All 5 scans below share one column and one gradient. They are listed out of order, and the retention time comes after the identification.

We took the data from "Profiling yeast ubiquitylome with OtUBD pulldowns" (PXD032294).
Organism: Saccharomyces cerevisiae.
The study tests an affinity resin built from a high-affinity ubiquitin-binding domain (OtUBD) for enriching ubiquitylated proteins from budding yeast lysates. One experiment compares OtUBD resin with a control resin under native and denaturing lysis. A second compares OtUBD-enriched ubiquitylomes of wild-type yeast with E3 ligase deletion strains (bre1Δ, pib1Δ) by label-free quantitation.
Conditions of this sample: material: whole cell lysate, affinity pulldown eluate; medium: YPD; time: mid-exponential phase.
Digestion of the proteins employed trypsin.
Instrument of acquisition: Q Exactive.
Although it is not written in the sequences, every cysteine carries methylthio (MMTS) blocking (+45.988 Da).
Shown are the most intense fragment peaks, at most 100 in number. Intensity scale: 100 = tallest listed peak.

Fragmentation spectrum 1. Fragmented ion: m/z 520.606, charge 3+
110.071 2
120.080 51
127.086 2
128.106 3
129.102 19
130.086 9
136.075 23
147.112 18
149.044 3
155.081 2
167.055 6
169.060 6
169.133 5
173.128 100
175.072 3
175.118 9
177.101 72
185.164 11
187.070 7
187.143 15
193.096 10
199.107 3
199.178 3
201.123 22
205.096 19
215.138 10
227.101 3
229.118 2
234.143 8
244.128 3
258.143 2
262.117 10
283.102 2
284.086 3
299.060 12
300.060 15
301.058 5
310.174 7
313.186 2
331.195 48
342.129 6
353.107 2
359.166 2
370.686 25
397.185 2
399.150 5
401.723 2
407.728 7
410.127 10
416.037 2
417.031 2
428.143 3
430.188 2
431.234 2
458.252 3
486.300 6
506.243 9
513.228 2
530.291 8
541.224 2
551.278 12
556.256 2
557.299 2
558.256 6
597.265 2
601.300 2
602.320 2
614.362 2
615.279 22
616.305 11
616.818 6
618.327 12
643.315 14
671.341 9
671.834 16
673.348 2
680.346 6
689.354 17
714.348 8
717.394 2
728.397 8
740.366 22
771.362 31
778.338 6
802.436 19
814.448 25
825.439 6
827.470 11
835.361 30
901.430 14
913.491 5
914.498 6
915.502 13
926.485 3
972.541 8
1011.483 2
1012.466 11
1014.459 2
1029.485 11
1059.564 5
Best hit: SLQGDSGLISRDPSK, probability 99%
Fragment annotation:
ion	m/z
y1+	147.112
y2+	234.143
y3+	331.195
y5+	602.320
y6+	689.354
y7+	802.436
y7++	401.723
y9+	972.541
y10+	1059.564
y10++	530.291
y13++	680.346
b2+	201.123
y1-H2O+	129.102
y1-NH3+	130.086
y3-H2O+	313.186
y6-H2O+	671.341
y13-NH3++	671.834
a2+	173.128
int(SGL)	258.143
int(SRD)	359.166
Retention time: 61.0 min

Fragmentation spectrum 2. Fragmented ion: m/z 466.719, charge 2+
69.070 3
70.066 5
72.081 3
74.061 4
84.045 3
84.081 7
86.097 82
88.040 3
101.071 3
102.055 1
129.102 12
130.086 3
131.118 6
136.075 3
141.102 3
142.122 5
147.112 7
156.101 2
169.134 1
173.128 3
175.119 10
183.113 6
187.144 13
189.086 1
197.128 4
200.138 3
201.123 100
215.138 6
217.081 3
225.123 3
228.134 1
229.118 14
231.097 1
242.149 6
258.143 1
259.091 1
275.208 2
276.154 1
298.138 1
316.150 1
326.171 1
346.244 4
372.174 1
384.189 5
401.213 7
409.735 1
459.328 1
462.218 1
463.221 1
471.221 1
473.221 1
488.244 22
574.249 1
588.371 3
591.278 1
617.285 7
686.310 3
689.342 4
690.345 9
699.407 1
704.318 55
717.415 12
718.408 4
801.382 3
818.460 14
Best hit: DISESPER, probability 99%
Fragment annotation:
ion	m/z
y1+	175.119
y3+	401.213
y4+	488.244
y5+	617.285
y6+	704.318
b2+	229.118
b3+	316.150
y3-NH3+	384.189
y4-NH3+	471.221
y6-H2O+	686.310
b3-H2O+	298.138
a1+	88.040
a2+	201.123
int(SE-CO)	189.086
int(SE)	217.081
imm. P	70.066
imm. E-H2O	84.045
imm. L/I	86.097
imm. E	102.055
Apparently also in the isolation window: ITEELAKK/2 at m/z 466.28, with y1+ 147.112, b2+ 215.138, y2+ 275.208, y3+ 346.244, y4+ 459.328, b4+ 473.221, y5+ 588.371, y6+ 717.415, y7+ 818.460
Retention time: 31.7 min

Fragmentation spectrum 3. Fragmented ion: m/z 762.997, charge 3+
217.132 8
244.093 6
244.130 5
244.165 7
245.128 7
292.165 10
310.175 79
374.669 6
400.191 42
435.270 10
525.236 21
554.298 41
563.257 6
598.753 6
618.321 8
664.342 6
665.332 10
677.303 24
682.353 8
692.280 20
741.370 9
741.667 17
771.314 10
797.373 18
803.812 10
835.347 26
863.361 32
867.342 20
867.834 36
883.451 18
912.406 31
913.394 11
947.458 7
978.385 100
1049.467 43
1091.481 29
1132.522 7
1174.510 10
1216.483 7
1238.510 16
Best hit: RGADYNADDLM[+15.9949]HDDQPFYK, probability 99%
Fragment annotation:
ion	m/z
y2+	310.175
y4+	554.298
y5+	682.353
y6+	797.373
y7+	912.406
y8+	1049.467
y8++	525.236
y9++	598.753
b4+	400.191
b5+	563.257
b6+	677.303
b7++	374.669
b8+	863.361
b9+	978.385
b10+	1091.481
b11+	1238.510
b15++	867.342
y2-H2O+	292.165
y5-NH3+	665.332
b11-CH4SO+	1174.510
int(PF-CO)	217.132
int(DQ)	244.093
int(PF)	245.128
Retention time: 80.5 min

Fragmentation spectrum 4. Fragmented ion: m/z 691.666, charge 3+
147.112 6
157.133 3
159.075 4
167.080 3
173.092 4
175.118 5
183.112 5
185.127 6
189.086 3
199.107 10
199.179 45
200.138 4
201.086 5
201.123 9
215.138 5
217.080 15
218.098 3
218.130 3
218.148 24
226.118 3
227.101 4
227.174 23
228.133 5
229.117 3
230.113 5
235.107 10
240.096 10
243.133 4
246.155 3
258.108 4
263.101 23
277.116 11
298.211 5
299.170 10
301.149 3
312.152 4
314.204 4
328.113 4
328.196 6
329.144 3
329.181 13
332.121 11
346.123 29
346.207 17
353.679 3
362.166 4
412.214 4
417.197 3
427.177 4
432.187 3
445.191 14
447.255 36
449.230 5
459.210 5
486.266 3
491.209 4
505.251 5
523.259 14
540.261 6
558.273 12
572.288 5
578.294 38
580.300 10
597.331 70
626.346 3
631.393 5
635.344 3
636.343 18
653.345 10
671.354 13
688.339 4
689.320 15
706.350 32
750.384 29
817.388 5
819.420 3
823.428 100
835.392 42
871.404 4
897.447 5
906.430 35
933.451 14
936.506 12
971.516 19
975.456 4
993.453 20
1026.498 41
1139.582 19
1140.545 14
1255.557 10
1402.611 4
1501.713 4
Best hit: LLSEEVFDFSAEQMTQAK, probability 99%
Fragment annotation:
ion	m/z
y1+	147.112
y2+	218.148
y3+	346.207
y4+	447.255
y5+	578.294
y6+	706.350
y6++	353.679
y7+	835.392
y8+	906.430
y9+	993.453
y11+	1255.557
y12+	1402.611
b2+	227.174
b3+	314.204
b5+	572.288
b6+	671.354
b8+	933.451
y2-H2O+	200.138
y2-NH3+	201.123
y3-H2O+	328.196
y3-NH3+	329.181
y6-H2O+	688.339
y6-NH3+	689.320
y7-H2O+	817.388
y9-H2O+	975.456
b6-H2O+	653.345
a2+	199.179
int(SA)	159.075
int(AE-CO)	173.092
int(SE-CO)	189.086
int(AE)	201.086
int(SE)	217.080
int(EV)	229.117
int(TQ)	230.113
int(FS)	235.107
int(EQ-H2O)	240.096
int(EQ)	258.108
int(FD)	263.101
int(TQA)	301.149
int(SEE-H2O)	328.113
int(AEQ)	329.144
int(SEE)	346.123
int(VFD)	362.166
int(MTQA)	432.187
int(SEEV)	445.191
int(LSEE)	459.210
int(EVFD)	491.209
Retention time: 146.4 min

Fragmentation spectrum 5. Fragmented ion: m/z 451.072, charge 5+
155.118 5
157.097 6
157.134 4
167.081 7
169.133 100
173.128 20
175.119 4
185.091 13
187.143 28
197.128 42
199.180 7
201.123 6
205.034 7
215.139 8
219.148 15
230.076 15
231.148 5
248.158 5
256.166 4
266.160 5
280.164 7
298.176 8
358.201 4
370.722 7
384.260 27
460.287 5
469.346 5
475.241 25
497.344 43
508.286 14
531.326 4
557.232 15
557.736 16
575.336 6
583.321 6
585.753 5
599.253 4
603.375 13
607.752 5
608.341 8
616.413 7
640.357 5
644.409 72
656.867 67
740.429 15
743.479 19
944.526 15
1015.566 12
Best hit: KALAIFVPVPSLAGFHKVQTK, probability 99%
Fragment annotation:
ion	m/z
y2+	248.158
y5+	603.375
y6+	740.429
y6++	370.722
y8+	944.526
y9+	1015.566
y9++	508.286
y11++	608.341
y12++	656.867
b4+	384.260
b5+	497.344
b6+	644.409
b7+	743.479
y3-H2O+	358.201
a5+	469.346
a6+	616.413
int(PS-CO)	157.097
int(PS-H2O)	167.081
int(VP-CO)	169.133
int(SL-CO)	173.128
int(PS)	185.091
int(VP)	197.128
int(SL)	201.123
int(ALA)	256.166
int(HK)	266.160
int(PSL-H2O)	280.164
int(PSL)	298.176
Retention time: 132.7 min